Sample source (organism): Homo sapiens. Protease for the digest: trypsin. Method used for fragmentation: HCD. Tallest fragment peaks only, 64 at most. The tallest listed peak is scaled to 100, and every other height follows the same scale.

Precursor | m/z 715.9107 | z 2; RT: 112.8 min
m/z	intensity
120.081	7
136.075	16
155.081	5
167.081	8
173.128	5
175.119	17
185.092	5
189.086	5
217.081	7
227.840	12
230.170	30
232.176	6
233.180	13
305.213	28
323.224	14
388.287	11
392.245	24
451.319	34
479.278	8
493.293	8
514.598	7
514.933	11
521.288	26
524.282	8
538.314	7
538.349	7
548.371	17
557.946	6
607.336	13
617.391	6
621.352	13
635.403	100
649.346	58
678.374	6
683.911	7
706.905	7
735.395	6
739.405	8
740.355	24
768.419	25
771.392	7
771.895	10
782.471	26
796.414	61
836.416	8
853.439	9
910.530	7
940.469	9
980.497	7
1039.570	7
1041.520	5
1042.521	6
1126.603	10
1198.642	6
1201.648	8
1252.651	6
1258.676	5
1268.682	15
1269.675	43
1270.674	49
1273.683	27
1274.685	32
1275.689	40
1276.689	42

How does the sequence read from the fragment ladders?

The precursor ion at m/z 715.9107 carries charge 2+, so its neutral mass is 1429.807 Da.

y-ion series, C-terminus onward, starting at 19.018 (water plus a proton):
y1 451.319: +432.301 = K(+304.21)
y2 538.349: +87.030 = S
y3 635.403: +97.054 = P
y4 782.471: +147.068 = F
y5 910.530: +128.059 = Q
y6 1039.570: +129.040 = E
Delta mass, final y ion to intact peptide (MH+): 391.24 = S with the terminal +304.21

b ladder, starting at 1.007 for a proton, read from the N-terminus:
b1 392.245: +391.238 = S with the terminal +304.21
b2 521.288: +129.043 = E
b3 649.346: +128.058 = Q
b4 796.414: +147.068 = F
b6 980.497: +184.083 = a mass that would fit P + S
From: last b ion; to: whole peptide (MH+ - H2O); difference: 432.31 = K(+304.21)

The peptide comes out as (+304.21)-SEQFPSK(+304.21), calculated mass 1429.806 Da.

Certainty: near certain, 99%
Ion assignments: imm(F) = 120.081, tag ion = 305.213, b1 = 392.245, y1 = 451.319, a2 = 493.293, b2 = 521.288, y2 = 538.349, y3-H2O = 617.391, a3 = 621.352, y3 = 635.403, b3 = 649.346, parent-H2O++ = 706.905, a4 = 768.419, y4 = 782.471, b4 = 796.414, y5 = 910.530, b6 = 980.497, y6 = 1039.570